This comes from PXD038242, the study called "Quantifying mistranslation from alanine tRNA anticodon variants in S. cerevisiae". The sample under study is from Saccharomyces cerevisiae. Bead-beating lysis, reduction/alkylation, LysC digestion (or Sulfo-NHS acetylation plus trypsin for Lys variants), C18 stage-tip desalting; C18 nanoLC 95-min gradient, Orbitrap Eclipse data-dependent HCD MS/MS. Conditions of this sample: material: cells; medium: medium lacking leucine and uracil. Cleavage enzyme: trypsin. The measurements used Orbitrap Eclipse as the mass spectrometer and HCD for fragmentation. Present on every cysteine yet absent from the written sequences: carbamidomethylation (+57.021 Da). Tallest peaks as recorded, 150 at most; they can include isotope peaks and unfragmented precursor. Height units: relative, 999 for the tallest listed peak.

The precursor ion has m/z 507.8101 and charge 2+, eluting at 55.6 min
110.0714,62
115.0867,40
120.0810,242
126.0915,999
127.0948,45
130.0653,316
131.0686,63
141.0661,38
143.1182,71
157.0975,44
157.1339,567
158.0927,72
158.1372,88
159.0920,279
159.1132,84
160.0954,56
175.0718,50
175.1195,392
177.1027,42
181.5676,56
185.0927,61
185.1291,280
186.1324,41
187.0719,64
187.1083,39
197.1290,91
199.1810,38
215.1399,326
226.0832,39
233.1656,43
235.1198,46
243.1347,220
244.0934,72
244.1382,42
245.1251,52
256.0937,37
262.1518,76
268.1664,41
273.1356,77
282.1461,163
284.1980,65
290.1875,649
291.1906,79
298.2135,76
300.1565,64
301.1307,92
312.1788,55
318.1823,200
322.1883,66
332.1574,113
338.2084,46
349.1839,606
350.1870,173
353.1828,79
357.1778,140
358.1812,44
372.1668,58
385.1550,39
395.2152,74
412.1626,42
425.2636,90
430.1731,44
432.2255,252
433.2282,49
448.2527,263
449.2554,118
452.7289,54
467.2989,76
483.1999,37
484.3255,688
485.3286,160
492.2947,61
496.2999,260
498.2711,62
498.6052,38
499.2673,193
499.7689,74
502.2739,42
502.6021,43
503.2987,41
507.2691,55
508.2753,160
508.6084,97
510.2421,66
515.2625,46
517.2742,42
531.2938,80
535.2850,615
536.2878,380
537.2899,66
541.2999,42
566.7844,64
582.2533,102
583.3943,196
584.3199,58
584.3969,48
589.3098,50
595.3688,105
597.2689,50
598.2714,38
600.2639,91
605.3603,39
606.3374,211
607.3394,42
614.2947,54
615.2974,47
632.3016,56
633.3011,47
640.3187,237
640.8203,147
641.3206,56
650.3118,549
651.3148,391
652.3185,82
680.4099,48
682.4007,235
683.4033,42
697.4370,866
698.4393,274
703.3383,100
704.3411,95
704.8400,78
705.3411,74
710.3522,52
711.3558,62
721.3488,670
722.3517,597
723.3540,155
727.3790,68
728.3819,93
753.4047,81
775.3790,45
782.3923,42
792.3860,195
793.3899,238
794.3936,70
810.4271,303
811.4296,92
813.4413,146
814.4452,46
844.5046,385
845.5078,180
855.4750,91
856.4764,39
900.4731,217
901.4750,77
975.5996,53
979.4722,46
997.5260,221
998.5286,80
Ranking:
#1 K[Acetyl]FNVPVIR 99%
Modifications: acetylation on K1
Elemental formula: C48H79N13O11
Error: +3.4 ppm
Explained intensity: 28%
Backbone bonds with an ion: 5 of 7
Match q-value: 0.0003
From protein: General negative regulator of transcription subunit 1 (CDC39, P25655)
Precursor neutral mass: 1013.606 Da
Stretches of unproven order: P5-I7
Assigned peaks: 120.0810 imm. F; 126.0915 imm. K(ac)-NH3; 127.0948 imm. K(ac)-NH3 M+1; 143.1182 a(1); 158.0927 y(1)-NH3; 175.1195 y(1); 290.1875 a(2); 291.1906 a(2) M+1; 318.1823 b(2); 432.2255 b(3); 433.2282 b(3) M+1; 467.2989 y(4)-NH3; 484.3255 y(4); 485.3286 y(4) M+1; 503.2987 a(4); 531.2938 b(4); 583.3943 y(5); 584.3969 y(5) M+1; 680.4099 y(6)-NH3; 697.4370 y(6); 698.4393 y(6) M+1; 844.5046 y(7); 845.5078 y(7) M+1